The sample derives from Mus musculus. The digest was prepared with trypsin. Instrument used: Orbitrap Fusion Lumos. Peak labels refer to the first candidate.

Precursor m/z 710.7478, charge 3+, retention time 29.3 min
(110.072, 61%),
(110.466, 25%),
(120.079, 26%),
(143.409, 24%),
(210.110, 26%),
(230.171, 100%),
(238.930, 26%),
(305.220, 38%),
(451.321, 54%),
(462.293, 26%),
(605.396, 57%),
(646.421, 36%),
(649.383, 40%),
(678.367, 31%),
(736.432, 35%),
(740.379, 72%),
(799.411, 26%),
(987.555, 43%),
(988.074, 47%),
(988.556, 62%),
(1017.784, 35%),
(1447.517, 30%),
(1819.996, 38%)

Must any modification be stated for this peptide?
Affirmative: a TMTpro tag on the N-terminus, a TMTpro tag on K3 and a TMTpro tag on K12.

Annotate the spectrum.
451.321 [y1] | 605.396 [y3] | 736.432 [y4] | 987.555 [y7] | 462.293 [b3++] | 649.383 [b7++]

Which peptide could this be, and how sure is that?
- [+304.2071]-ADK[+304.2071]YGPGPMGPK[+304.2071] [very strong]

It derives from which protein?
Protein bassoon (Bsn, O88737), residues 3340 to 3351.

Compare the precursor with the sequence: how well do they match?
Referenced to the computed m/z of 710.7448, the error is +4.3 ppm.

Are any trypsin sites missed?
1 found, after K3.

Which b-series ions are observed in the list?
b3 and b7.